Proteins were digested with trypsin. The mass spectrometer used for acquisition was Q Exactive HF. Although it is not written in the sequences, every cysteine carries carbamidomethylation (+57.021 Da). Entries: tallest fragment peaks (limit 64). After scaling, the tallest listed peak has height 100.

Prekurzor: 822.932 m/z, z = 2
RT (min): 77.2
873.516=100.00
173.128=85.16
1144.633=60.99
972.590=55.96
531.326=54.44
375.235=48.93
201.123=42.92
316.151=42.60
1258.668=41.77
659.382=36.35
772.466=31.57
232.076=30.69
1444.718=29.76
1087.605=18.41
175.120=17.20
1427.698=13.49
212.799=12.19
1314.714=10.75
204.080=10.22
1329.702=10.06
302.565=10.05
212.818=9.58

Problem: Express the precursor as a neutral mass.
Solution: That works out to 1643.849 Da: (m/z − 1.00728) × 2.

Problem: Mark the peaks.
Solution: 175.120 is y(1), 375.235 is y(3), 531.326 is y(5), 659.382 is y(6), 772.466 is y(7), 873.516 is y(8), 972.590 is y(9), 1087.605 is y(10), 1144.633 is y(11), 1258.668 is y(12), 1329.702 is y(13), 1444.718 is y(14), 201.123 is b(2), 316.151 is b(3), 1427.698 is y(14)-NH3, 173.128 is a(2)

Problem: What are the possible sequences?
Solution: SIDANGDVTLQGVSLR (near certain)

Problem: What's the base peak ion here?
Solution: m/z 873.516 is y(8): the last 8 residues (TLQGVSLR), charge 1+.